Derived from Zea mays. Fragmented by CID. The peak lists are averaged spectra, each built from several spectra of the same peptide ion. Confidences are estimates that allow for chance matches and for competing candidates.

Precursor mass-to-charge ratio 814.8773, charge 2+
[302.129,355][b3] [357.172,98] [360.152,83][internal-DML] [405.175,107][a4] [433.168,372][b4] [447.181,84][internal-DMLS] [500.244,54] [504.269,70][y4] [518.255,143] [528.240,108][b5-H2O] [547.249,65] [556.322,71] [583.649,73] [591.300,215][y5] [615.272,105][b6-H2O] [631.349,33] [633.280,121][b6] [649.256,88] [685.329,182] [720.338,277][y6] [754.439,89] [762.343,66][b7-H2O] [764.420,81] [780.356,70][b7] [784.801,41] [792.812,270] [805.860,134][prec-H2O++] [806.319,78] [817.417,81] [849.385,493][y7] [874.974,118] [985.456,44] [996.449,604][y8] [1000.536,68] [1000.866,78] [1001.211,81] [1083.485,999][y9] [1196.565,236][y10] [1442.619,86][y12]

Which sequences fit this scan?
#1 SVDMLSFEESLSER - 99%

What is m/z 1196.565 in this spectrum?
At m/z 1196.565: y10, corresponding to the last 10 residues (LSFEESLSER), charge 1+.

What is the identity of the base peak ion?
That peak, m/z 1083.485, is y9: the last 9 residues (SFEESLSER), charge 1+.

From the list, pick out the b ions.
b3, b4, b6 and b7.

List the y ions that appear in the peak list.
y4, y5, y6, y7, y8, y9, y10 and y12.